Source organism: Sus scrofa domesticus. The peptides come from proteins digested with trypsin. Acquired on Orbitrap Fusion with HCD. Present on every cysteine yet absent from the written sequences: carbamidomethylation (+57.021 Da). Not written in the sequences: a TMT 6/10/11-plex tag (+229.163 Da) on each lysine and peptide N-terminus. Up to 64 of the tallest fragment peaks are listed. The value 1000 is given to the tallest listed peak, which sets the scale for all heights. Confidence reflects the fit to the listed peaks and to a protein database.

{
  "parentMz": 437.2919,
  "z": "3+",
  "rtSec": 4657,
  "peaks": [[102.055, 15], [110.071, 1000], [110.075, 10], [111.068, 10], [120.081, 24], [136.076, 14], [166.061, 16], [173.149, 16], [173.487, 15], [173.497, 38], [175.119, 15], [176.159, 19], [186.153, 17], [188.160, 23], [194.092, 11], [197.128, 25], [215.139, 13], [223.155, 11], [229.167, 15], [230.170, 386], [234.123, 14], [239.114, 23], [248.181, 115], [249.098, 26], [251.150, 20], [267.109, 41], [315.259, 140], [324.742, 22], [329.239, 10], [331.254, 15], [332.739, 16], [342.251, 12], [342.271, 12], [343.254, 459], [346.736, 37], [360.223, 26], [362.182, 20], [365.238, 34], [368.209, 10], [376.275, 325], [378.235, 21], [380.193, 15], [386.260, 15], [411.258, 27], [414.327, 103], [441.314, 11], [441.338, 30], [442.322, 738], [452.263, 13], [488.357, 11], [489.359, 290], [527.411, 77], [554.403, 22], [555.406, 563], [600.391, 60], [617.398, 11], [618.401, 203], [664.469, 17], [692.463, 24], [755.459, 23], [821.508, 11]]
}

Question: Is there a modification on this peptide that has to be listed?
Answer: No.

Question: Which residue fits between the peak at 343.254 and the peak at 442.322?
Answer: The spacing comes out at 99.068. That corresponds to valine (V), residue mass 99.068.

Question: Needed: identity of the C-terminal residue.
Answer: K, lysine.

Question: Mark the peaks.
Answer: [(376.275, "y1"), (489.359, "y2"), (618.401, "y3"), (755.459, "y4"), (378.235, "y4(2+)"), (343.254, "b1"), (442.322, "b2"), (555.406, "b3"), (692.463, "b4"), (346.736, "b4(2+)"), (821.508, "b5"), (411.258, "b5(2+)"), (600.391, "y3-H2O"), (315.259, "a1"), (414.327, "a2"), (527.411, "a3"), (664.469, "a4"), (223.155, "LH-CO internal"), (239.114, "HE-CO internal"), (249.098, "HE-H2O internal"), (251.150, "LH internal"), (267.109, "HE internal"), (362.182, "LHE-H2O internal"), (380.193, "LHE internal"), (102.055, "imm. E"), (110.071, "imm. H"), (230.170, "cleaved tag")]

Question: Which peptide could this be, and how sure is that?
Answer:
1. LVLHELK | 0.99

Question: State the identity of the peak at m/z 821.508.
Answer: m/z 821.508 corresponds to b5, i.e. the first 5 residues (LVLHE), charge 1+.